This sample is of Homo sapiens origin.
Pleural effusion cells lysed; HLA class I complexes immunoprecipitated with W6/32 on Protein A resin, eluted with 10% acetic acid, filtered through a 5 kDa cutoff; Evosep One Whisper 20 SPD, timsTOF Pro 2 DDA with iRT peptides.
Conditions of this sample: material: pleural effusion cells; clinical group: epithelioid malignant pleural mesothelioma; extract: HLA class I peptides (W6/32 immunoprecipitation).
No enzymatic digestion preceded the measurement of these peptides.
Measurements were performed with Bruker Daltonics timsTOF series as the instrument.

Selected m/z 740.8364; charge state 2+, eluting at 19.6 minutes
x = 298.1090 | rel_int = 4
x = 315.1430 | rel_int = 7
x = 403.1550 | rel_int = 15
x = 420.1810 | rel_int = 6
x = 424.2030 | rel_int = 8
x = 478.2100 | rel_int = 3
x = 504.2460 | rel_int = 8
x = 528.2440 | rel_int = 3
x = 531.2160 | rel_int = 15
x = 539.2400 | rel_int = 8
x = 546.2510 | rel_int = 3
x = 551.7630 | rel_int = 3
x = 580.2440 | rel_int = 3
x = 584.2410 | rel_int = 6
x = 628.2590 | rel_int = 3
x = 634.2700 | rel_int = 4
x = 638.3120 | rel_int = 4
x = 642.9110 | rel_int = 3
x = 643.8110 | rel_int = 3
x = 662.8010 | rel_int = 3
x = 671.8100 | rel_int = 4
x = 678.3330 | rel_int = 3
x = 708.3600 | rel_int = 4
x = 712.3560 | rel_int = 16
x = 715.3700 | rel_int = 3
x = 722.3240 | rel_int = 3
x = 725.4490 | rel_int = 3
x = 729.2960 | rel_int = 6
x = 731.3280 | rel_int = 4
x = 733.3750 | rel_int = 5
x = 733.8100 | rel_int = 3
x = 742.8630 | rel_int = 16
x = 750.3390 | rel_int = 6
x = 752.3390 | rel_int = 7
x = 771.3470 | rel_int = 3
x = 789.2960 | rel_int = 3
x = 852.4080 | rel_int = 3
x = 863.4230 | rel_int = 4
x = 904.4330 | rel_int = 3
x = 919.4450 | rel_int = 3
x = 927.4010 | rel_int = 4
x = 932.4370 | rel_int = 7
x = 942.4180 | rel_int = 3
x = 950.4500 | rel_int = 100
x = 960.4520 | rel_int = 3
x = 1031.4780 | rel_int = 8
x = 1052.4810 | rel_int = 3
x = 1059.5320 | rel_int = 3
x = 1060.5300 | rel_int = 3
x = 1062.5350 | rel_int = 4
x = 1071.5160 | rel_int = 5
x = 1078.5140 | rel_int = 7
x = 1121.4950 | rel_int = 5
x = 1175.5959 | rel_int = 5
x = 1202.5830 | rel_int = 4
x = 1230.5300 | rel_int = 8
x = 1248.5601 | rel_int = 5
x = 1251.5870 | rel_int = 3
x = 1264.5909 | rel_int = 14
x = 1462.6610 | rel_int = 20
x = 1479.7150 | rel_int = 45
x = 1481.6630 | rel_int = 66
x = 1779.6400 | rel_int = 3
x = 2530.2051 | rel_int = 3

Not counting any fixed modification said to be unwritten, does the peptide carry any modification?
Modifications to report: none.

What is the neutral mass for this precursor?
A neutral mass of 1479.658 Da follows from (m/z − 1.00728) × 2.

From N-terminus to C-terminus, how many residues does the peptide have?
13 amino acid residues.

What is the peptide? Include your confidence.
SEWQPTNVDGKGY (99%)

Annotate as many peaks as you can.
424.20 -> y4+; 539.24 -> y5+ +D; 638.31 -> y6+ +V; 752.34 -> y7+ +N; 950.45 -> y9+ +PT; 1078.51 -> y10+ +Q; 1264.59 -> y11+ +W; 403.16 -> b3+ +SEW; 531.22 -> b4+ +Q; 628.26 -> b5+ +P; 729.30 -> b6+ +T; 942.42 -> b8+ +NV; 932.44 -> y9-H2O+; 1060.53 -> y10-H2O+

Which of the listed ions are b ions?
b3, b4, b5, b6 and b8.

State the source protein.
Interferon regulatory factor 1 (IRF1, P10914), residues 244 to 256.

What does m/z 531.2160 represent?
The annotation at m/z 531.2160 is b4+, which stands for the first 4 residues (SEWQ), charge 1+.

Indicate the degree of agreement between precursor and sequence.
The mass error is -3.2 ppm, as the calculated m/z is 740.8388.